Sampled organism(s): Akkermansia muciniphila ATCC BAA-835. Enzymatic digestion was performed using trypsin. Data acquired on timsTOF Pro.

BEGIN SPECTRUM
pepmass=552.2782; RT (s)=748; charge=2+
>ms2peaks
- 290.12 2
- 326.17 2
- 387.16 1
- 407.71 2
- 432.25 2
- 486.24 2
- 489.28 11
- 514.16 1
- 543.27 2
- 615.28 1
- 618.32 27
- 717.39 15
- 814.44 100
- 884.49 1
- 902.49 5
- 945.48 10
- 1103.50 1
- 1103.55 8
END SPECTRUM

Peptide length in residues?
11 amino acid residues.

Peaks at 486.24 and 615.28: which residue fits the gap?
The observed gap, 129.04, agrees with the residue mass of glutamate (E), 129.04.

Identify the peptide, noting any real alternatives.
TGMPVEGGSLR (confidence 0.99)

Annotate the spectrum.
ion	m/z
b3	290.12
internal PVE	326.17
b4	387.16
y4	432.25
b5	486.24
y5	489.28
precursor-H2O(2+)	543.27
b6	615.28
y6	618.32
y7	717.39
y8	814.44
y9	945.48
precursor	1103.55

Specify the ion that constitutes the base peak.
m/z: 814.44 | Ion: y8 | Description: the last 8 residues (PVEGGSLR), charge 1+